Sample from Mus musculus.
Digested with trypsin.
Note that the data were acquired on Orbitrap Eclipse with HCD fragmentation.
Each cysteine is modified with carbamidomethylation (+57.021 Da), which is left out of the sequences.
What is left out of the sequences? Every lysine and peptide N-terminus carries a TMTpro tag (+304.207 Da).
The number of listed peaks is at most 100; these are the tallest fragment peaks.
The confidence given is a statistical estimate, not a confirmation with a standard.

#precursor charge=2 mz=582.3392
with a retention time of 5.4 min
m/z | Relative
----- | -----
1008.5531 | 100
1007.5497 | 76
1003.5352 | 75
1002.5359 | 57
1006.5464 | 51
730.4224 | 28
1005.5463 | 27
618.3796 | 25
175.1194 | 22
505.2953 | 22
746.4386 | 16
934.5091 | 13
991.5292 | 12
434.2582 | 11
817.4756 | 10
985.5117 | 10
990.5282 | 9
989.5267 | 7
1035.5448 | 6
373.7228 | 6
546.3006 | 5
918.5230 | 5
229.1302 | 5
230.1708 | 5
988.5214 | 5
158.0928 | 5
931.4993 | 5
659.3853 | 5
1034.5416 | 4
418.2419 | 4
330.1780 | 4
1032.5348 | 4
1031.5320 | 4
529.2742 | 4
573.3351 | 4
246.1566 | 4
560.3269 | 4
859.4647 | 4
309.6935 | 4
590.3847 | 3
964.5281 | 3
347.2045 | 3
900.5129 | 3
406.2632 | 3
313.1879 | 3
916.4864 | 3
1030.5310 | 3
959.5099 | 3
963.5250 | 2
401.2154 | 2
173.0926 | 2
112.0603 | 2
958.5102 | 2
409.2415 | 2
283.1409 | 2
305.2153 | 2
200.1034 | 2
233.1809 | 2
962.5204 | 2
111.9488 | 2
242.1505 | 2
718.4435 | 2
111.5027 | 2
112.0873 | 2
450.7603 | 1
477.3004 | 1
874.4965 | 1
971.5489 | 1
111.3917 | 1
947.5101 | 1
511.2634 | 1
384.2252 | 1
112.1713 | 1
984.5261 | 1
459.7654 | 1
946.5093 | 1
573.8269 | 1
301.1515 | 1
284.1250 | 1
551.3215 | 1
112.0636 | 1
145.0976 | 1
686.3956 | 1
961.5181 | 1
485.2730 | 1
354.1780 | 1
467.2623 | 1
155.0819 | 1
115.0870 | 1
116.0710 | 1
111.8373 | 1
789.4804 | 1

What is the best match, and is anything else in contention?
1. EAIQATAR - firm, 99%

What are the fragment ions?
112.0873 → imm R-17
158.0928 → y1-17
175.1194 → y1
229.1302 → y2-17
246.1566 → y2
283.1409 → int(QAT-18)
301.1515 → int(QAT)
305.2153 → cleaved tag
313.1879 → int(AIQ)
330.1780 → y3-17
347.2045 → y3
384.2252 → int(AIQA)
401.2154 → y4-17
406.2632 → a1
418.2419 → y4
434.2582 → b1
477.3004 → a2
505.2953 → b2
529.2742 → y5-17
546.3006 → y5
573.3351 → parent-18^2
573.8269 → parent-17^2
590.3847 → a3
618.3796 → b3
659.3853 → y6
718.4435 → a4
730.4224 → y7
746.4386 → b4
789.4804 → a5
817.4756 → b5
900.5129 → b6-18
918.5230 → b6
971.5489 → b7-18